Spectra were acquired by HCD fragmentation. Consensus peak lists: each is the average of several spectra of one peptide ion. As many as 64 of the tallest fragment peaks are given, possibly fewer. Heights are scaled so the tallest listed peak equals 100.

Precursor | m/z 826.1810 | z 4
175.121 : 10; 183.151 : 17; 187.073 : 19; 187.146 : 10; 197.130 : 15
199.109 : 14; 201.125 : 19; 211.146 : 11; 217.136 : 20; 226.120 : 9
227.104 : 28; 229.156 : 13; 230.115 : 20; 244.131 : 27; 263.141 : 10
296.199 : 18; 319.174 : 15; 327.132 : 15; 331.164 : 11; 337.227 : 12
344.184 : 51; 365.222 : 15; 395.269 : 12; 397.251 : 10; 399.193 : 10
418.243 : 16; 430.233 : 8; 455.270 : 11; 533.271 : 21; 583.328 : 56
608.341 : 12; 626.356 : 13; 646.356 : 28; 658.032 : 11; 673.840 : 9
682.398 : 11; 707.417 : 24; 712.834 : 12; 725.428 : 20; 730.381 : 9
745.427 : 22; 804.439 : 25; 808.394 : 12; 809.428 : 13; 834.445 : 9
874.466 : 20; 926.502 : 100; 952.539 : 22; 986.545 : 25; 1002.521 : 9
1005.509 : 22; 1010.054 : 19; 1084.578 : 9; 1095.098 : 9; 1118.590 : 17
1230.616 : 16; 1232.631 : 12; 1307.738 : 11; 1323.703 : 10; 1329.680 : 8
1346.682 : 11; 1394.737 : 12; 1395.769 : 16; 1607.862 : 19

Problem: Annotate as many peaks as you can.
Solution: 646.356 y6, 244.131 internal-VSG, 1005.509 b9, 745.427 y7, 533.271 y5, 874.466 y8, 201.125 a2, 1118.590 b10, 1230.616 y11, 418.243 y4, 319.174 y3, 1232.631 b11, 1346.682 b12, 455.270 internal-LNNI, 175.121 y1, 1002.521 y9, 730.381 b13(2+), 673.840 b12(2+), 1084.578 b20-H2O(2+), 226.120 internal-VSG-H2O, 1329.680 y12

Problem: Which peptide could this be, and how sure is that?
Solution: DLSDRLTGFLNNITLGELVNNQEVLDVSGR
Confidence in the match: very high

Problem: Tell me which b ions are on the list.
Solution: b9, b10, b11, b12 and b13.

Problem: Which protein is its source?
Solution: HTH-type transcriptional regulator IscR (iscR, P0AGK8), residues 112 to 141.

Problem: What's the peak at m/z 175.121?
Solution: Peak at m/z 175.121, assigned y1: the last residue (R), charge 1+.

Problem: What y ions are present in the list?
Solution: y1, y3, y4, y5, y6, y7, y8, y9, y11 and y12.